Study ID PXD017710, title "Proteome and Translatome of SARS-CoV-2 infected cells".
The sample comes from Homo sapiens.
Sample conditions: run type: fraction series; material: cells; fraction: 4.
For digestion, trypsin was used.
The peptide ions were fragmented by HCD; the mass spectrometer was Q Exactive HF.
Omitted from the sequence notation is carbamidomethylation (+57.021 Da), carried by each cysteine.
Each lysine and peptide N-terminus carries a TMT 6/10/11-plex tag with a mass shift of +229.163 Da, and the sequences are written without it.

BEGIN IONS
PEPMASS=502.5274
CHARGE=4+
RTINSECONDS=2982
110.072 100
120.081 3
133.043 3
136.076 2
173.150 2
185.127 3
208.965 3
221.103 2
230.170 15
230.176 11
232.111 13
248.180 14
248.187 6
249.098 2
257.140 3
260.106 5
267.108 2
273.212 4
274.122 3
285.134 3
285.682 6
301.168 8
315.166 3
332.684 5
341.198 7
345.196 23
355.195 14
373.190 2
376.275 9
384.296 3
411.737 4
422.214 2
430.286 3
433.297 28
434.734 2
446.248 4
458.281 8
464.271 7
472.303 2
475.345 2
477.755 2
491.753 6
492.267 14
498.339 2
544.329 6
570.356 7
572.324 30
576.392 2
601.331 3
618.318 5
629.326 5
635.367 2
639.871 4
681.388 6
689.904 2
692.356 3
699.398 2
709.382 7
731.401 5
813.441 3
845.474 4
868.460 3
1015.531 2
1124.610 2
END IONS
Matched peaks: 376.275 y1 +K, 433.297 y2 +G, 570.356 y3 +H, 285.682 y3++, 699.398 y4 +E, 813.441 y5 +N, 345.196 b1 +D, 458.281 b2 +L, 572.324 b3 +N, 709.382 b4 +H, 355.195 b4++, 411.737 b5++ +I, 491.753 b6++ +C, 681.388 y4-H2O, 341.198 y4-H2O++, 692.356 b4-NH3, 430.286 a2, 544.329 a3, 232.111 internal-CV-CO, 249.098 internal-EH-H2O, 260.106 internal-CV, 267.108 internal-EH, 274.122 internal-IC, 373.190 internal-ICV, 110.072 imm H, 133.043 imm C(cam), 230.170 tag ion
Likeliest peptide: DLNHICVINEHGK
Est. probability: 0.99
Modifications: only the fixed ones; Theoretical neutral mass: 2006.0773 Da; Bonds covered: 11 of 12; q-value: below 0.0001; Protein match: Phosphoribosyltransferase domain-containing protein 1 (PRTFDC1, Q9NRG1); Measured neutral mass: 2006.080 Da